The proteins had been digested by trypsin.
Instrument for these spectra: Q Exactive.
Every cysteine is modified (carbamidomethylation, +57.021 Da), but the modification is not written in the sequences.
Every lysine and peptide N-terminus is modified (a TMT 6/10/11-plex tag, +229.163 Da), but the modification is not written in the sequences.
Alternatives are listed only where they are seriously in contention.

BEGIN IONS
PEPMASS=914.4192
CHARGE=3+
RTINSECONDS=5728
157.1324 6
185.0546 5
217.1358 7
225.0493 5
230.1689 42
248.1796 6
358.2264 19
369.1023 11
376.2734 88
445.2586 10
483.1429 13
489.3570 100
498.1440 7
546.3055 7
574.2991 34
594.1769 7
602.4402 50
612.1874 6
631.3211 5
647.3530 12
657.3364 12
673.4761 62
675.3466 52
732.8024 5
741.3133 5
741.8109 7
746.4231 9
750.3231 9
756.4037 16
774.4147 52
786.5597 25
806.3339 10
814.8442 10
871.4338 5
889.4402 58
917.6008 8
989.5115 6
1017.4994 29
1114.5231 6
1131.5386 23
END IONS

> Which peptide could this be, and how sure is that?
QSETVDQNS(ph)DS(ph)DEMLAILK
Confidence: 99%

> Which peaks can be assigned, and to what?
y2 = 489.3570, y1 = 376.2734, y4 = 673.4761, b6 = 889.4402, b5 = 774.4147, b4 = 675.3466, y3 = 602.4402, cleaved tag = 230.1689, b3 = 574.2991, b7 = 1017.4994, y5 = 786.5597, b8 = 1131.5386, b1 = 358.2264, b5-H2O = 756.4037, b4-H2O = 657.3364, a4 = 647.3530, b2 = 445.2586, a5 = 746.4231, y6 = 917.6008, a3 = 546.3055, b8-NH3 = 1114.5231, b6-H2O = 871.4338

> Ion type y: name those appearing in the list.
y1, y2, y3, y4, y5 and y6.